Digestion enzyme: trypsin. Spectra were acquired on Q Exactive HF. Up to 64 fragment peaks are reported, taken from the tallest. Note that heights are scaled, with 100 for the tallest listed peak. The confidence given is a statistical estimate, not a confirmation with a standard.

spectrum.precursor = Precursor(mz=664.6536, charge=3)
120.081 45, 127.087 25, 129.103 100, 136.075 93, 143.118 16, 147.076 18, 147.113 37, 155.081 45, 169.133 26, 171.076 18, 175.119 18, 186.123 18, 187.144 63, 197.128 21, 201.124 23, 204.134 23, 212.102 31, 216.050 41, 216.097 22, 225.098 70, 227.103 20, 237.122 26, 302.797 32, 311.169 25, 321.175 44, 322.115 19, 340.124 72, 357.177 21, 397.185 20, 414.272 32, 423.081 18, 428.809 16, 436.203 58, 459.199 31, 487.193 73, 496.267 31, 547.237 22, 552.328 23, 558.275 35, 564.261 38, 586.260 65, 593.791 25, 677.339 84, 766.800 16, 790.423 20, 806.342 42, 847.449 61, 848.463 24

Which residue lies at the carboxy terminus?
Lysine, i.e. K.

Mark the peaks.
y1 +K 147.11, y3 +SS 321.18, y4 +D 436.20, y5 +Q 564.26, y6 +L 677.34, y7 +I 790.42, y8 +G 847.45, b2 +SH 225.10, b3 +D 340.12, b4 +F 487.19, b5 +V 586.26, b7 +YG 806.34, y1-H2O 129.10, y5-NH3 547.24, b3-H2O 322.12, a4 459.20, internal-GP-CO 127.09, internal-GP 155.08, internal-GPG 212.10, internal-LQD 357.18, internal-PGGQG 397.19, imm(F) 120.08, imm(Y) 136.08

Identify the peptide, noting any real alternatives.
SHDFVYGPGGQGILQDSSK
Confidence in the match: 99%